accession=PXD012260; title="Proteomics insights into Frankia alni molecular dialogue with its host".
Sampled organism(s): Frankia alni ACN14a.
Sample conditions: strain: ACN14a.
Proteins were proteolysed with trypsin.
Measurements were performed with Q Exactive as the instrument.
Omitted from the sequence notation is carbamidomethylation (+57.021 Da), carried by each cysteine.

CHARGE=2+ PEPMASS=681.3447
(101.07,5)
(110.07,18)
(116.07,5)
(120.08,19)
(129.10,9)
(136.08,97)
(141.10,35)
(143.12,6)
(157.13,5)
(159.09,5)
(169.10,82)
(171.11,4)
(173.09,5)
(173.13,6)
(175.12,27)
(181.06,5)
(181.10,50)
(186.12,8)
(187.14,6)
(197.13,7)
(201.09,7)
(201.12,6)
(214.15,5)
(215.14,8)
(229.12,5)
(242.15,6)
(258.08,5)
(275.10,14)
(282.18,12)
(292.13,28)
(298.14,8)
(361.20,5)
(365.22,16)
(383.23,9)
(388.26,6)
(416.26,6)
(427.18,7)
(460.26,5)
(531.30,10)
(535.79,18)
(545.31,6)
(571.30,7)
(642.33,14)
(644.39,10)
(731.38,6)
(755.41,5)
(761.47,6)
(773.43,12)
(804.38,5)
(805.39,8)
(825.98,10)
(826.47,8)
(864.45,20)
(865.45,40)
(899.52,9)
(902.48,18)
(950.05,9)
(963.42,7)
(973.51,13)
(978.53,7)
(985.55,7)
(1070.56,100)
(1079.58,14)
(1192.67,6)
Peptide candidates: {"YQPAEELAVWR": "99%"}
Molecular formula: C63H92N16O18 | Share of listed intensity explained: 41% | Bonds covered: 9 of 10 | Protein's organism: Frankia alni
Ion assignments:
m/z 175.12: y1
m/z 361.20: y2
m/z 460.26: y3
m/z 531.30: y4
m/z 644.39: y5
m/z 773.43: y6
m/z 902.48: y7
m/z 973.51: y8
m/z 1070.56: y9
m/z 535.79: y9(2+)
m/z 292.13: b2
m/z 275.10: b2-NH3
m/z 298.14: PAE internal
m/z 427.18: PAEE internal
m/z 101.07: imm. Q
m/z 136.08: imm. Y
m/z 159.09: imm. W